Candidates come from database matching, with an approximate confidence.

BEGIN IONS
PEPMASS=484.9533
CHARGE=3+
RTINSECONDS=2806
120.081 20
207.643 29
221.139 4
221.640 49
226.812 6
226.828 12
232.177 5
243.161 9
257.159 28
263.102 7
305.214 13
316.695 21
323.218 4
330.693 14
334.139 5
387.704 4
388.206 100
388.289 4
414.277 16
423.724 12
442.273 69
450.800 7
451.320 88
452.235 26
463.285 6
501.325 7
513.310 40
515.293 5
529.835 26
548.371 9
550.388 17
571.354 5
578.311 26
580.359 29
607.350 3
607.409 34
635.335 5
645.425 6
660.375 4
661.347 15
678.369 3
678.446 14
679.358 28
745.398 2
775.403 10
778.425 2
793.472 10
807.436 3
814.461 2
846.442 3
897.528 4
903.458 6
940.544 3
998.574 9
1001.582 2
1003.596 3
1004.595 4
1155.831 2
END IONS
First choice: [+304.2071]-HAFDAGVK[+304.2071]
Est. probability: 99%
Mods: a TMTpro tag on the N-terminus and a TMTpro tag on K8
Chemical formula: C54[13C]14H107N13[15N]4O17
Backbone bonds with an ion: 7 of 7
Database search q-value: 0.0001
What each peak is: [(388.206, "b4^2+"), (451.320, "y1"), (442.273, "b1"), (221.640, "b1^2+"), (513.310, "b2"), (607.409, "y3"), (257.159, "b2^2+"), (452.235, "b6^2+"), (120.081, "F immonium"), (550.388, "y2"), (414.277, "a1"), (330.693, "b3^2+"), (678.446, "y4"), (305.214, "cleaved tag"), (423.724, "b5^2+"), (793.472, "y5"), (775.403, "b4"), (263.102, "FD internal"), (903.458, "b6"), (334.139, "AFD internal"), (660.375, "b3"), (846.442, "b5"), (940.544, "y6")]

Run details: Digestion enzyme: trypsin. Spectrometer: Orbitrap Fusion Lumos.